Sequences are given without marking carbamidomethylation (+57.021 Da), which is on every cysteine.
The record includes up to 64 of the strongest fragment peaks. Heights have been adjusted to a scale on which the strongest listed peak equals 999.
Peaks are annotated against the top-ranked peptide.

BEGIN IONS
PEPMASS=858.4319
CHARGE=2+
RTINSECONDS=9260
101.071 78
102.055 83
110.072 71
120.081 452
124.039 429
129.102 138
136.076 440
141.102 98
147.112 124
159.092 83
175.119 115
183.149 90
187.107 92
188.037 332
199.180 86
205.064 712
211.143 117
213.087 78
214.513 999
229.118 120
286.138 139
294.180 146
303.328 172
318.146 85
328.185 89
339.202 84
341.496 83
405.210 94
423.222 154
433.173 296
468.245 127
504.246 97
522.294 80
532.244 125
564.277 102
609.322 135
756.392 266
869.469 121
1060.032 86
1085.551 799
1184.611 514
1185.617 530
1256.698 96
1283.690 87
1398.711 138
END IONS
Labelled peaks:
147.112  y1 +K
294.180  y2 +F
423.222  y3 +E
522.294  y4 +V
609.322  y5 +S
756.392  y6 +F
869.469  y7 +L
1085.551  y9 +SE
1184.611  y10 +V
1283.690  y11 +V
1398.711  y12 +D
205.064  b2 +GM[Oxidation]
318.146  b3 +L
433.173  b4 +D
532.244  b5 +V
129.102  y1-H2O
405.210  y3-H2O
468.245  b5-CH4SO
504.246  a5
187.107  int VS
229.118  int LD
328.185  int LDV
102.055  immonium E
120.081  immonium F
1185.617  y10 isotope
Potential peptides:
1) GM[Oxidation]LDVVSELFSVEFK [99%]
Monoisotopic mass: 1714.8488 Da | Error: +0.3 ppm | Neutral mass: 1714.849 Da | Residues the ladder does not order: G1-M2, S7-E8

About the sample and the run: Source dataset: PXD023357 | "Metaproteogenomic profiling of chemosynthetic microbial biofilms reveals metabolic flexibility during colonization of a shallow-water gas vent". Sample conditions: organism: microbial mat metagenome (Epsilon- and Gammaproteobacteria); material: filamentous microbial biofilm; setting: shallow-water marine gas vent, about 3 m depth; extract: total protein, Laemmli buffer and urea, in-gel trypsin digest; method: label-free nanoLC-MS/MS, C18, Q Exactive HF, data-dependent acquisition. The digest was prepared with trypsin.